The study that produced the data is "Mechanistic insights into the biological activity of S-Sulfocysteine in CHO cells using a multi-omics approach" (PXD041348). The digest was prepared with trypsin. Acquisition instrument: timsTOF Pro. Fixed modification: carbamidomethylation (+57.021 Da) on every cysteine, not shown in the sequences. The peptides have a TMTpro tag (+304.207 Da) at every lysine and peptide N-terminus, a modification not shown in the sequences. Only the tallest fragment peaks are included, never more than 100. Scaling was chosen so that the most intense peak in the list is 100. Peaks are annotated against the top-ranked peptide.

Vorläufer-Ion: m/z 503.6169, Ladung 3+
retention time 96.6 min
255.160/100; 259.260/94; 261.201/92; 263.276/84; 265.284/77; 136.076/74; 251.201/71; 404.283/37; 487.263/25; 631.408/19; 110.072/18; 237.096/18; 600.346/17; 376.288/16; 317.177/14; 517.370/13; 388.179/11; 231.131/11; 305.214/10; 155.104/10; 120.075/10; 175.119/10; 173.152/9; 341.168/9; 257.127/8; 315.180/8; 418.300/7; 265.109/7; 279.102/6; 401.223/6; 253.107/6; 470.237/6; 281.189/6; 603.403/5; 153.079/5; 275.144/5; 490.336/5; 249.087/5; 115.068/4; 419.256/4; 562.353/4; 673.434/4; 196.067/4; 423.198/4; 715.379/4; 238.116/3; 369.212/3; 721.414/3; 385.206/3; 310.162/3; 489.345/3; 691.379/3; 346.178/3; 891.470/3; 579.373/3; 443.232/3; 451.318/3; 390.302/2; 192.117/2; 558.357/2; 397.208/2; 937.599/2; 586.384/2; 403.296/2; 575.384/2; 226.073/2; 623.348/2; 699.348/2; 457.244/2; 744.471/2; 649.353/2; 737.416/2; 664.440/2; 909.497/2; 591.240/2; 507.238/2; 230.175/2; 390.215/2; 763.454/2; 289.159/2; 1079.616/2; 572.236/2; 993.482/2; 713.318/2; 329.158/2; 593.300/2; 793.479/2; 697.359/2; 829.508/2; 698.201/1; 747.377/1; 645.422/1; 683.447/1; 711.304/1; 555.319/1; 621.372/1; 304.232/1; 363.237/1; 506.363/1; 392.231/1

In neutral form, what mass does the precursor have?
By the relation M = (m/z − 1.00728) × 3, M is 1507.829 Da.

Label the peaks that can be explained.
y1 at 175.12; y2 at 289.16; y3 at 390.22; y4 at 487.26; y5 at 600.35; y6 at 715.38; b1 at 404.28; b2 at 517.37; b3 at 631.41; b5 at 909.50; y4-NH3 at 470.24; y6-H2O at 697.36; a1 at 376.29; a3 at 603.40; imm. Y at 136.08; tag ion at 305.21

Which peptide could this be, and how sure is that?
* VINYDLPTNR	0.99